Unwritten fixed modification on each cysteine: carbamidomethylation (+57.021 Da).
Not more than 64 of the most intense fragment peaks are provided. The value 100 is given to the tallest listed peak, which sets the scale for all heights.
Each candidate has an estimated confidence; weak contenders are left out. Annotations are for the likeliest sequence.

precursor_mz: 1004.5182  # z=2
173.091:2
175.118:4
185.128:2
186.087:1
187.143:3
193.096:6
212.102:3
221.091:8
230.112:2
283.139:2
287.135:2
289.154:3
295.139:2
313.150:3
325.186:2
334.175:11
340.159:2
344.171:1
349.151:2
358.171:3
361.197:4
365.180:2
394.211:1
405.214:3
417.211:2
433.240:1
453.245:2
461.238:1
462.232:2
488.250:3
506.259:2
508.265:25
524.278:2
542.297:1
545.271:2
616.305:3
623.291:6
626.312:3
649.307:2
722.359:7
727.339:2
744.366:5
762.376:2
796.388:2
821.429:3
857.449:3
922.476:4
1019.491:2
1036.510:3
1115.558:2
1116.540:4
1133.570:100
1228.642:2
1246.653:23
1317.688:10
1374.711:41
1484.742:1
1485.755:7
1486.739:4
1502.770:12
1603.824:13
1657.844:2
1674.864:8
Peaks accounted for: 173.091 AT internal, 175.118 y(1), 185.128 IA internal, 186.087 QG internal, 193.096 a(2), 212.102 PN internal, 221.091 b(2), 230.112 TQ internal, 287.135 TQG internal, 295.139 PNT-H2O internal, 313.150 PNT internal, 325.186 LPN internal, 334.175 b(3), 344.171 y(2)-NH3, 358.171 ATQG internal, 361.197 y(2), 405.214 b(4), 461.238 VVDF internal, 488.250 b(5)-H2O, 506.259 b(5), 508.265 y(3), 616.305 b(6)-H2O, 623.291 y(4), 626.312 PNTVVD internal, 722.359 y(5), 744.366 b(8)-H2O, 762.376 b(8), 821.429 y(6), 857.449 b(9)-H2O, 922.476 y(7), 1019.491 y(8)-NH3, 1036.510 y(8), 1115.558 y(9)-H2O, 1116.540 y(9)-NH3, 1133.570 y(9), 1228.642 y(10)-H2O, 1246.653 y(10), 1317.688 y(11), 1374.711 y(12), 1485.755 y(13)-NH3, 1502.770 y(13), 1603.824 y(14), 1674.864 y(15)
Ranked matches:
#1 GYIATQGALPNTVVDFWR: 0.99
Formula: C93H138N24O26
Share of listed intensity explained: 90%
Protein: Tyrosine-protein phosphatase non-receptor type (MEDL_4107, A0A8S3PZ24)
Location: 374-391
Measured neutral mass: 2007.022 Da

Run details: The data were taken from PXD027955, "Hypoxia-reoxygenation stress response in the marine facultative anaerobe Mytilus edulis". Sample from Mytilus edulis. Sample details: material: digestive gland mitochondria; extract: phosphoprotein enrichment; treatment: normoxic control. The digestion used trypsin. Measurements were performed with Q Exactive as the instrument.